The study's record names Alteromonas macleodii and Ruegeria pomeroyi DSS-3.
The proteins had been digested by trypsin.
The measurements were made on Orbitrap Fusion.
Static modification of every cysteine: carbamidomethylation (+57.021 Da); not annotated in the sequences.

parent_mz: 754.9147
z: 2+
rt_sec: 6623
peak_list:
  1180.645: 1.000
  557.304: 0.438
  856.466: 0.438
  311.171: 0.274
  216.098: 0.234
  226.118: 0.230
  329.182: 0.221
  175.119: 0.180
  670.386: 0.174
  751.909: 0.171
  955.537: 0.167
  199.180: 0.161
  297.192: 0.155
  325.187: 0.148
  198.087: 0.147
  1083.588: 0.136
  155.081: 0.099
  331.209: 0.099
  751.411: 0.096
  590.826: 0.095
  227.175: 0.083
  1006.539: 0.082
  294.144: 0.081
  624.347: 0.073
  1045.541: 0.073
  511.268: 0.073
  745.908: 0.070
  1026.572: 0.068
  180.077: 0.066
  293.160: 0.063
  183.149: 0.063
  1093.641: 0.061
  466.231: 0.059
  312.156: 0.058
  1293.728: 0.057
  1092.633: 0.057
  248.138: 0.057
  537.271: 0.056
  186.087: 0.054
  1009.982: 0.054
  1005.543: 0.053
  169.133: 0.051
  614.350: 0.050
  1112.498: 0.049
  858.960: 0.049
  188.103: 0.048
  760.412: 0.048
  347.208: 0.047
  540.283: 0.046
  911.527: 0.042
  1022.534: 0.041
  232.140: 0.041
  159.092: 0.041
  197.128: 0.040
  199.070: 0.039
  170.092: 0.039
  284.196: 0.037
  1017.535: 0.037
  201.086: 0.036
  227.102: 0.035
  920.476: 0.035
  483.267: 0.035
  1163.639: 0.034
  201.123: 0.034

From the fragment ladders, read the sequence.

A precursor at m/z 754.9147 with charge 2+ means a neutral mass of 1507.815 Da.

The y-ion series, read from the C-terminus, with a start of 19.018 (water plus a proton):
y1 175.119: +156.101 = R
y2 232.140: +57.021 = G
y3 331.209: +99.069 = V
y5 557.304: +226.095 = a gap that could be E + P
y6 670.386: +113.082 = L/I
y7 856.466: +186.080 = W
y8 955.537: +99.071 = V
y9 1026.572: +71.035 = A
y10 1083.588: +57.016 = G
y11 1180.645: +97.057 = P
y12 1293.728: +113.083 = L/I
Subtract the last y ion from the whole peptide (MH+): 215.09 = a gap that could be N + T, or Q + S

For the b series, read from the N-terminus and start from a proton (1.007):
b2 216.098: +215.091 = a gap that could be N + T, or Q + S
b3 329.182: +113.084 = L/I

Combined: {215.091}LPGAVWL{226.095}VGR. These steps give only the mass of each gap. L = Leu or Ile.

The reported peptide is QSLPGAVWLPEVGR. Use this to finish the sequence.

QS weighs 215.091, for the gap of 215.091.
PE weighs 226.095, for the gap of 226.095.
Total: 1507.815 Da calculated, 1507.815 Da from the precursor.

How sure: 0.99
Matched peaks:
155.081 → int PG
159.092 → Imm-W
175.119 → y1
188.103 → a2
198.087 → b2-H2O
199.070 → b2-NH3
201.123 → int SL
216.098 → b2
226.118 → int PGA
227.102 → int PE
232.140 → y2
311.171 → b3-H2O
312.156 → b3-NH3
325.187 → int PGAV
329.182 → b3
331.209 → y3
466.231 → b5-NH3
511.268 → int PGAVW
537.271 → b6-NH3
557.304 → y5
590.826 → y11 2+
624.347 → int PGAVWL
670.386 → y6
745.908 → precursor-H2O 2+
856.466 → y7
955.537 → y8
1026.572 → y9
1083.588 → y10
1180.645 → y11
1293.728 → y12